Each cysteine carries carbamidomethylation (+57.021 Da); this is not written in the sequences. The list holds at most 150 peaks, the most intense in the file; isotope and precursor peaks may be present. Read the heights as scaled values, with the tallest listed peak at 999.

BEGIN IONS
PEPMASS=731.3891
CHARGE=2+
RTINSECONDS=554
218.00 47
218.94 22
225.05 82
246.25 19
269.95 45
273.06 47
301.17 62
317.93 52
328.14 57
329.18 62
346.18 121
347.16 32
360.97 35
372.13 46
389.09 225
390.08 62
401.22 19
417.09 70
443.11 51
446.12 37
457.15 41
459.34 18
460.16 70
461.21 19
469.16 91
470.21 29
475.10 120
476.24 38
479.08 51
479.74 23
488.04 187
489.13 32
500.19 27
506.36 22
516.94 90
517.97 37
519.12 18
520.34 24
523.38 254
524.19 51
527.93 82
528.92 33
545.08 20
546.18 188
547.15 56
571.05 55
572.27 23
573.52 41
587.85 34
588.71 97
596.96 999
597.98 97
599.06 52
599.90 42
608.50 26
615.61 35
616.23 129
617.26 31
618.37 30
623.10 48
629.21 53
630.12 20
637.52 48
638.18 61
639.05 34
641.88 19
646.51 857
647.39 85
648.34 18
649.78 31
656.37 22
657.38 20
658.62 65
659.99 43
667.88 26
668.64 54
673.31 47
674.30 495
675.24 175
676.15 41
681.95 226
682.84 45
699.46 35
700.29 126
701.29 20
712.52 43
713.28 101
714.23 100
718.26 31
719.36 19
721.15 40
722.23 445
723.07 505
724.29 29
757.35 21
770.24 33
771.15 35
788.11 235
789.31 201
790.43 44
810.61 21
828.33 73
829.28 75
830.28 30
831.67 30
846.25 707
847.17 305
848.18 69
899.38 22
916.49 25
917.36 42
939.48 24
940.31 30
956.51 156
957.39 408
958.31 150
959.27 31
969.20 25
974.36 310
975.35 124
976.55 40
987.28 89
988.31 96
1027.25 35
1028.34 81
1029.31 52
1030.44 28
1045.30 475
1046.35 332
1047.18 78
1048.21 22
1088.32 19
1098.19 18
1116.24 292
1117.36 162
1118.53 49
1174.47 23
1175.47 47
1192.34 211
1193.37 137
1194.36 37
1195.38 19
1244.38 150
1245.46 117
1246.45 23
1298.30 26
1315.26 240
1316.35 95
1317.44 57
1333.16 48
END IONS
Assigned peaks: y2 (218.00) | y3 (346.18) | y4 (475.10) | y5 (546.18) | y6 (674.30) | y8 (846.25) | y9 (974.36) | y10 (1045.30) | y10^2 (523.38) | y11 (1192.34) | y11^2 (596.96) | y12^2 (646.51) | y13^2 (681.95) | b3 (269.95) | b4 (417.09) | b5 (488.04) | b6 (616.23) | b8 (788.11) | b10 (987.28) | b11 (1116.24) | b12 (1244.38) | b13 (1315.26) | y10-NH3 (1028.34) | y11-H2O (1174.47) | b8-H2O (770.24) | a4 (389.09) | a5 (460.16) | precursor-H2O^2 (722.23) | precursor-NH3^2 (723.07) | y4 13C (476.24) | b5 13C (489.13) | y5 13C (547.15) | b6 13C (617.26) | y6 13C (675.24) | y8 13C (847.17) | y9 13C (975.35) | y10-NH3 13C (1029.31) | y10 13C (1046.35) | b11 13C (1117.36) | y11 13C (1193.37) | b12 13C (1245.46) | b13 13C (1316.35)
Possible sequences: {"VAVFAQGDKAEQAK": "99%"}
Mods: none
Elemental formula: C64H104N18O21
Matched intensity: 64%
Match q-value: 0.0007
Protein: Large ribosomal subunit protein uL1 (rplA, B2UF70)
Residues: 75-88
Residues whose order the peaks leave open: G7-D8

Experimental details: Proteins were proteolysed with trypsin. The peptides were measured on LTQ Orbitrap. Fragment m/z values are accurate only to about 0.5.